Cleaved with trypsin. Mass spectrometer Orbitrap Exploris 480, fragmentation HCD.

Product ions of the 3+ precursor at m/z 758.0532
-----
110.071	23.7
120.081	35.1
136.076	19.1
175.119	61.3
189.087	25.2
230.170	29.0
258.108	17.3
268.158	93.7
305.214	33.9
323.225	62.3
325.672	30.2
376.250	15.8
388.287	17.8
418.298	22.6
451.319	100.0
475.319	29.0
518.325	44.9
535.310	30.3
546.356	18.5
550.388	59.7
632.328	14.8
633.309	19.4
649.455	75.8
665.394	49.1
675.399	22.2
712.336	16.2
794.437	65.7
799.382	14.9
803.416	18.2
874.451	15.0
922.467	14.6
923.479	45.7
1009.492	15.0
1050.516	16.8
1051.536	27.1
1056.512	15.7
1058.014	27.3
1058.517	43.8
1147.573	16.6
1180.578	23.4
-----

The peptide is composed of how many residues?
17 residues long.

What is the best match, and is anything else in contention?
- (tmtpro)-LQESC(cam)SVC(cam)LAGLDGFRR: confident

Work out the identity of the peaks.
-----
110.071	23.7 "?"
120.081	35.1 "immonium F"
136.076	19.1 "?"
175.119	61.3 "y1"
189.087	25.2 "?"
230.170	29.0 "?"
258.108	17.3 "?"
268.158	93.7 "y4^2+"
305.214	33.9 "cleaved tag"
323.225	62.3 "?"
325.672	30.2 "y5^2+"
376.250	15.8 "?"
388.287	17.8 "?"
418.298	22.6 "b1"
451.319	100.0 "?"
475.319	29.0 "?"
518.325	44.9 "?"
535.310	30.3 "y4"
546.356	18.5 "b2"
550.388	59.7 "?"
632.328	14.8 "?"
633.309	19.4 "y5-NH3"
649.455	75.8 "?"
665.394	49.1 "?"
675.399	22.2 "b3"
712.336	16.2 "?"
794.437	65.7 "?"
799.382	14.9 "y14^2+"
803.416	18.2 "y7-NH3"
874.451	15.0 "y8-NH3"
922.467	14.6 "b5"
923.479	45.7 "?"
1009.492	15.0 "b6"
1050.516	16.8 "?"
1051.536	27.1 "?"
1056.512	15.7 "?"
1058.014	27.3 "?"
1058.517	43.8 "?"
1147.573	16.6 "y10-NH3"
1180.578	23.4 "?"
-----
Probable co-eluting peptide: (tmtpro)-AAAFEEQENETVVVK(tmtpro)/3 at m/z 758.08, with y1 451.319, b3 518.325, y2 550.388, y3 649.455, b4 665.394, b5 794.437, b6 923.479, b7 1051.536, b8 1180.578